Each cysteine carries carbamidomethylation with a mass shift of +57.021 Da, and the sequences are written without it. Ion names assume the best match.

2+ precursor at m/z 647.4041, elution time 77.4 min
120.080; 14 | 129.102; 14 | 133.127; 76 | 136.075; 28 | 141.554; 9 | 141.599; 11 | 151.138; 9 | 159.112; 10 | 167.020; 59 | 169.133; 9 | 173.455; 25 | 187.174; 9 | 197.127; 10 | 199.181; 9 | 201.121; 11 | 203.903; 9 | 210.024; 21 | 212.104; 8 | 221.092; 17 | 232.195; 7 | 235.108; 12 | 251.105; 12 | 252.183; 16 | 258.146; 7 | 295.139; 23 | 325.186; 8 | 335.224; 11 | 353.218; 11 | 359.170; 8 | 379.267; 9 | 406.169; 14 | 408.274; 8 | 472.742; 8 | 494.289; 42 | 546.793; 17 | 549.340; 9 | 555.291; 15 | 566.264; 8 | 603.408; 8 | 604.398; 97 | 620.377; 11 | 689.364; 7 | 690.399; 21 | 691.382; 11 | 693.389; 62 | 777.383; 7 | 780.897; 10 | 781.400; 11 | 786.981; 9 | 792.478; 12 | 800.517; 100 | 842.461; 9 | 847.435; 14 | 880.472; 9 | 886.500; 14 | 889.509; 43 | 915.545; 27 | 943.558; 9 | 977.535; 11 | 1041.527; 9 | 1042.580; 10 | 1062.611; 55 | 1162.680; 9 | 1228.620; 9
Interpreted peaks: 151.138 (y1 +K[+4.0251]), 252.183 (y2 +T), 408.274 (y4 +GV), 604.398 (y6 +PV), 800.517 (y8 +PV), 915.545 (y9 +D), 1062.611 (y10 +F), 232.195 (b2 +K[+4.0251]V), 379.267 (b3 +F), 494.289 (b4 +D), 943.558 (b9), 133.127 (y1-H2O), 258.146 (internal GVT), 353.218 (internal VPVG), 549.340 (internal PVPVGV), 120.080 (imm F)
Hits:
- K[+4.0251]VFDPVPVGVTK[+4.0251]: 0.99
Intensity explained: 42%; Observed mass: 1292.794 Da; Residues the ladder does not order: K1-V2, P5-V6, P7-V8

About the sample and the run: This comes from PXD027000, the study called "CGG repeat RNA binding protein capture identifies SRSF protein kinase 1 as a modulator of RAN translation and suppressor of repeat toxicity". Taxon: Homo sapiens. The study captures proteins bound to CGG repeat RNA inside cells to find regulators of repeat-associated non-AUG (RAN) translation in FXTAS. HEK293T cells were SILAC-labelled, with light cells expressing a PP7-tagged AUG-nLuc control RNA, medium cells a CGG100 repeat RNA and heavy cells a GGGGCC70 repeat RNA. Tagged RNAs were pulled down via FLAG-tagged PP7 coat protein under basal conditions or after thapsigargin-induced stress, in two independent experiments. Recorded for this sample: strain: HEK293T; material: cells; extract: FLAG pull-down of PP7-tagged RNA. Digestion of the proteins employed trypsin. Run on Orbitrap Fusion, fragmented with HCD.